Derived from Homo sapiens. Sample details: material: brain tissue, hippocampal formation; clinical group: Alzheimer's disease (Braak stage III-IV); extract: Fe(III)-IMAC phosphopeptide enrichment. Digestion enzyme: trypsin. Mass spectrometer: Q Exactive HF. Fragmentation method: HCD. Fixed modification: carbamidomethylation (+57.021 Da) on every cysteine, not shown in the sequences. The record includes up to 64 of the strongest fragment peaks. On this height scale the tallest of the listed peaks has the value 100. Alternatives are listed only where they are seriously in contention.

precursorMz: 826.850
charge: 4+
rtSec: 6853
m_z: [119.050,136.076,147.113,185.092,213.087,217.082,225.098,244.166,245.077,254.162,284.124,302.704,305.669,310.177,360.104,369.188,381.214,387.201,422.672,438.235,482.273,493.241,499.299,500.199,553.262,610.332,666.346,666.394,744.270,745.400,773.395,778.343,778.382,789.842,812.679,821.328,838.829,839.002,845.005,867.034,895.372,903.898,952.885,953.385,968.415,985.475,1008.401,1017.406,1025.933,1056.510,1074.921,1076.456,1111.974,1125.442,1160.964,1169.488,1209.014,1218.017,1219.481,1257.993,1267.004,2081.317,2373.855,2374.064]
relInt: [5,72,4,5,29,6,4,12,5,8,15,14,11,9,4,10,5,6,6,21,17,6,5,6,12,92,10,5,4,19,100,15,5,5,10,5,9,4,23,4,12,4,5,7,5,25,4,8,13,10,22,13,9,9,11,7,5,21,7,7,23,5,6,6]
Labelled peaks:
- b6, 773.40
- b5, 610.33
- imm(Y), 136.08
- internal PD, 213.09
- b8, 985.48
- y4, 438.24
- a6, 745.40
- b4, 482.27
- internal PDA, 284.12
- b5²⁺, 305.67
- b9, 1056.51
- b3, 369.19
- y2, 310.18
- b2, 254.16
- y22-NH3²⁺, 1257.99
- y10, 1219.48
- b6²⁺, 387.20
- internal TD, 217.08
- internal PDATD, 500.20
- b8²⁺, 493.24
- internal DE, 245.08
- internal PD-CO, 185.09
- y3, 381.21
- y17-NH3²⁺, 1008.40
- internal SH, 225.10
- internal DED, 360.10
- y1, 147.11
Matches:
1. RPDIQYPDATDEDITSHMES[Phospho]EELNGAYK - 0.65
2. RPDIQYPDATDEDITS[Phospho]HMESEELNGAYK - 0.10
3. RPDIQYPDATDEDIT[Phospho]SHMESEELNGAYK - 0.05
4. RPDIQYPDAT[Phospho]DEDITSHMESEELNGAYK - 0.05
These differ only in where the modification sits.
Protein match: Osteopontin (SPP1, P10451) | Measured neutral mass: 3303.371 Da